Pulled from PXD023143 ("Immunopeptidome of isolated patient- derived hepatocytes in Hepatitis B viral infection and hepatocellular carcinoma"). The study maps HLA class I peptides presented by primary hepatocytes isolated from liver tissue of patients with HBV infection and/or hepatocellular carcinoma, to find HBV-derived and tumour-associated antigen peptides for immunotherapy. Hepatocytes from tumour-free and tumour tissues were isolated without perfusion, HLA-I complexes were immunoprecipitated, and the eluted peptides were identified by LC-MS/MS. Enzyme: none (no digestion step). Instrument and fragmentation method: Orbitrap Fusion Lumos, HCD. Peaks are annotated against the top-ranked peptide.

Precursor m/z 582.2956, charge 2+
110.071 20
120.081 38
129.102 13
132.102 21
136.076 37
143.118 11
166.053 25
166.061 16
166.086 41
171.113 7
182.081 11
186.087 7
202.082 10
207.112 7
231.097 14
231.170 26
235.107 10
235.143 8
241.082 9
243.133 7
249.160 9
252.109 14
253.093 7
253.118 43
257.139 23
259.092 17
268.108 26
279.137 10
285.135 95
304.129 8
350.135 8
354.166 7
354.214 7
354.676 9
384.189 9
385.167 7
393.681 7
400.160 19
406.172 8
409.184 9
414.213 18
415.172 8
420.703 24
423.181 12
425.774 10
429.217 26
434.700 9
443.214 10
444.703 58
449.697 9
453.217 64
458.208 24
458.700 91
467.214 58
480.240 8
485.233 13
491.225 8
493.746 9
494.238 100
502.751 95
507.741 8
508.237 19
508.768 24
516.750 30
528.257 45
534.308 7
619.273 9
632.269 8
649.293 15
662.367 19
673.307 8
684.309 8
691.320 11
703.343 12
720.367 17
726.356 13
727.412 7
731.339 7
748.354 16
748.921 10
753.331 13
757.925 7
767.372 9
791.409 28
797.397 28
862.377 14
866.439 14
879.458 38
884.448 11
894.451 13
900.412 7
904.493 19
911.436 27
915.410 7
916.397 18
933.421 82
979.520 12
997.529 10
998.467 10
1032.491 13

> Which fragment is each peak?
132.102 (y(1)); 231.170 (y(2)); 879.458 (y(8)); 285.135 (b(2)); 400.160 (b(3)); 528.257 (b(4)); 691.320 (b(5)); 862.377 (b(7)); 933.421 (b(8)); 467.214 (b(8)^2); 1032.491 (b(9)); 516.750 (b(9)^2); 673.307 (b(5)-H2O); 423.181 (b(7)-NH3^2); 915.410 (b(8)-H2O); 916.397 (b(8)-NH3); 458.208 (b(8)-H2O^2); 458.700 (b(8)-NH3^2); 507.741 (b(9)-H2O^2); 508.237 (b(9)-NH3^2); 257.139 (a(2)); 406.172 (internal YGNA); 110.071 (immonium H); 120.081 (immonium F); 136.076 (immonium Y)

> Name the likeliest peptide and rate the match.
FHDKYGNAVL (confidence 99%)
Probable second peptide in the scan: IYHNPTANSF (2+), giving 166.086 (y(1)); 253.118 (y(2)); 414.213 (b(3)); 726.356 (b(6)); 797.397 (b(7)); 911.436 (b(8)); 998.467 (b(9))